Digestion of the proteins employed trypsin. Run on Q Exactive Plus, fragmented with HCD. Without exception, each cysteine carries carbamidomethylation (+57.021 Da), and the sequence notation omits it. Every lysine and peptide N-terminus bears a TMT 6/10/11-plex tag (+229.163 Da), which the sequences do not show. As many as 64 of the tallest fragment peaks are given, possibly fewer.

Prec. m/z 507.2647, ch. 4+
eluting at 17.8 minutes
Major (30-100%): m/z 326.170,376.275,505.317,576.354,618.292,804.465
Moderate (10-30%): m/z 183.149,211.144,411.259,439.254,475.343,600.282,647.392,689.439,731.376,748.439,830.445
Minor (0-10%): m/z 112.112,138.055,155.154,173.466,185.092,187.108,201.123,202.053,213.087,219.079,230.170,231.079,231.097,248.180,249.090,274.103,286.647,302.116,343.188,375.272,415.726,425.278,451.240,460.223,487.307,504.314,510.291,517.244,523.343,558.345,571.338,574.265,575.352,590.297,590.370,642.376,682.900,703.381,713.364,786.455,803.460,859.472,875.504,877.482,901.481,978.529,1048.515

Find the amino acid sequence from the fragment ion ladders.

Precursor m/z 507.2647, charge 4+, neutral mass 2025.030 Da.

y series | from C-terminus | start H2O + H+ (19.018):
y1 376.275: +357.257 = K(+229.16)
y2 475.343: +99.068 = V
y3 590.370: +115.027 = D
y4 647.392: +57.022 = G
y5 748.439: +101.047 = T
y6 877.482: +129.043 = E
y7 978.529: +101.047 = T
What remains between the final y ion and the whole peptide (MH+)? 1047.51 = a gap, not read here

Reading from the N-terminal end, the b series starts at a proton (1.007):
b2 460.223: +459.216 = possibly D + D, after taking off the terminal +229.16
b3 517.244: +57.021 = G
b4 618.292: +101.048 = T
b5 731.376: +113.084 = L/I
b6 830.445: +99.069 = V
b7 901.481: +71.036 = A
b8 1048.515: +147.034 = M(+15.99)

What the steps support is [459.216]GTLVAM[Oxidation]TETGDVK; they leave the rest open. L is written for L/I.

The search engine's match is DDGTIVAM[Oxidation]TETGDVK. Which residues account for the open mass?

459.216 = [TMT6plex]-DD (calculated 459.217)
Calculated mass 2025.034 Da; observed 2025.030 Da.

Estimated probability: 99%
Identified fragments:
whole tag: 230.170
internal DGT: 274.103
y1: 376.275
b2: 460.223
y2: 475.343
b3: 517.244
a4: 590.297
y3: 590.370
b4-H2O: 600.282
b4: 618.292
y4: 647.392
a5: 703.381
b5-H2O: 713.364
b5: 731.376
y5: 748.439
b6: 830.445
y6-H2O: 859.472
y6: 877.482
b7: 901.481
y7: 978.529
b8: 1048.515